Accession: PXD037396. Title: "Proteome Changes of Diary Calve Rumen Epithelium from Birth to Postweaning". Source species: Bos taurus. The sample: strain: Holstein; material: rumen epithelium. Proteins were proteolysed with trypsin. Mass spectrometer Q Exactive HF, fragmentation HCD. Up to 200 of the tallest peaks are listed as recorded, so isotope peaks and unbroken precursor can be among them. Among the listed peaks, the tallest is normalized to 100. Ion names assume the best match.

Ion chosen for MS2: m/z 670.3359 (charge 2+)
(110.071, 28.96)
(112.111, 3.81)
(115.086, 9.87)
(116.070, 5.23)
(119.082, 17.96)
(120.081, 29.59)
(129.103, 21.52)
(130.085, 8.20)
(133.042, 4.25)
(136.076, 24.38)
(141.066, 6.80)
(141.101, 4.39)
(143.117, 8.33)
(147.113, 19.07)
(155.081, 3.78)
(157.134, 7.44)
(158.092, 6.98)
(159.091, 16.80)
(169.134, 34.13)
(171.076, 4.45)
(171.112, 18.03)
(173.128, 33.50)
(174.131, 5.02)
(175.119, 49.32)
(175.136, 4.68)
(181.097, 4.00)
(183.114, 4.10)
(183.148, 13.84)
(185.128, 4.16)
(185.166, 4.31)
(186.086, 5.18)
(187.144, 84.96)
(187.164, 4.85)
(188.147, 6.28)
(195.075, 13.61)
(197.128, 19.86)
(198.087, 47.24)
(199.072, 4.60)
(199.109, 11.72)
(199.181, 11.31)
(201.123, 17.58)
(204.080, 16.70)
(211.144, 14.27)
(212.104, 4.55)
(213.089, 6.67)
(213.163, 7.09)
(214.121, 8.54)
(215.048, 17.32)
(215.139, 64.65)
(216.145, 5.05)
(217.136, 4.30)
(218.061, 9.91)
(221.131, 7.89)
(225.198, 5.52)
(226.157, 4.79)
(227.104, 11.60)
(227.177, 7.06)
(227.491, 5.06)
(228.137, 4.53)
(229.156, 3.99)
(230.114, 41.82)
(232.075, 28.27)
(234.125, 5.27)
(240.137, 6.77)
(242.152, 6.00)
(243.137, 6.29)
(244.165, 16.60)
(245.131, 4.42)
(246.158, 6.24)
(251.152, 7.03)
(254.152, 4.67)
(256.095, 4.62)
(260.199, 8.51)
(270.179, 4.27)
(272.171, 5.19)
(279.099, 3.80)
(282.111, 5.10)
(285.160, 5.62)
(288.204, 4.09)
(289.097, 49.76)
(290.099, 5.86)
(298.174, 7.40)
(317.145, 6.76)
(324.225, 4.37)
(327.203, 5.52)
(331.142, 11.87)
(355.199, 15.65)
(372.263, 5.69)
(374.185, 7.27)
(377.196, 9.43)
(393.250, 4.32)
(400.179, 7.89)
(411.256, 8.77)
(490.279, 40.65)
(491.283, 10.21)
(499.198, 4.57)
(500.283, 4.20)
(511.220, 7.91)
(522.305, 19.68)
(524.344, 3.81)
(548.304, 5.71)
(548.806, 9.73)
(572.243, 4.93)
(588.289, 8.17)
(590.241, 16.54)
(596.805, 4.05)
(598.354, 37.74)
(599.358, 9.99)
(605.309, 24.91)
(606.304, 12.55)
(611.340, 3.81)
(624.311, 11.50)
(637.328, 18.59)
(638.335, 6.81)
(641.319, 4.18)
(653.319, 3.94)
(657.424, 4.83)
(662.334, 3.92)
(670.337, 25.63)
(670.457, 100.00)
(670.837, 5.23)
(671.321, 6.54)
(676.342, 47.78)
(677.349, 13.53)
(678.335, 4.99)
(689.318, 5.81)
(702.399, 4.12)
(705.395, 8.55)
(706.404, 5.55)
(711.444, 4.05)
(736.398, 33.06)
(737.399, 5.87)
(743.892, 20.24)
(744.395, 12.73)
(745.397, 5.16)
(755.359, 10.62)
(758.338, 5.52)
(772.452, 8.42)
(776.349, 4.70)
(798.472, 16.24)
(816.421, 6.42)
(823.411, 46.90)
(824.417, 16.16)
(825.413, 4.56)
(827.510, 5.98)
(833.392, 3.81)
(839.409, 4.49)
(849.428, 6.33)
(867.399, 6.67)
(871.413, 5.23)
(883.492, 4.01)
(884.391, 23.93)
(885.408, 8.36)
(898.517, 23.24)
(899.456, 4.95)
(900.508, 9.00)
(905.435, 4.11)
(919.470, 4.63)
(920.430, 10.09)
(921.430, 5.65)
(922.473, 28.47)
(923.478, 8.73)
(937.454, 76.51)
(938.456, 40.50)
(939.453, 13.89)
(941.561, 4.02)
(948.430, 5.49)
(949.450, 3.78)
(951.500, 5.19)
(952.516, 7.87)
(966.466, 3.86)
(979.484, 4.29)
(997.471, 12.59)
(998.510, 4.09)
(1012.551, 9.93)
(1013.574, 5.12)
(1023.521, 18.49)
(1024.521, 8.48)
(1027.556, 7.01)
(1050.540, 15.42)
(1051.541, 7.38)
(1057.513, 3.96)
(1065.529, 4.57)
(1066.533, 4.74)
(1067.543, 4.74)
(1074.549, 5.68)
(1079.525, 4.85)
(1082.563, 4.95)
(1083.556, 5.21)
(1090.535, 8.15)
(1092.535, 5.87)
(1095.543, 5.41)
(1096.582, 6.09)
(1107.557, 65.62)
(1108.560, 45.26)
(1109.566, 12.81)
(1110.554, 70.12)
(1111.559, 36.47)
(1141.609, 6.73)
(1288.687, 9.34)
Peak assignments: 175.119: y1 +R; 288.204: y2 +L; 522.305: y4 +SF; 637.328: y5 +D; 736.398: y6 +V; 922.473: y7 +W; 1023.521: y8 +T; 1110.554: y9 +S; 230.114: b2 +TQ; 317.145: b3 +S; 158.092: y1-NH3; 1092.535: y9-H2O; 212.104: b2-H2O; 213.089: b2-NH3; 400.179: b4-H2O; 670.337: precursor^2+; 120.081: imm. F; 159.091: imm. W; 638.335: y5 M+1; 670.837: precursor^2+ M+1; 737.399: y6 M+1; 923.478: y7 M+1; 1024.521: y8 M+1; 1111.559: y9 M+1
Peptide candidates:
1) TQSTWVDSFLR: 0.99
PTMs: none
Chemical formula: C60H90N16O19
Error: +0.3 ppm
Matched intensity: 18%
Residues whose order the peaks leave open: T1-Q2, S8-F9
Probable second peptide in the scan: TLLPVPTFEDVSIPEKPK [z=3] - 147.113: y1; 215.139: b2; 244.165: y2; 524.344: b5; 598.354: y5; 798.472: y7; 1141.609: y10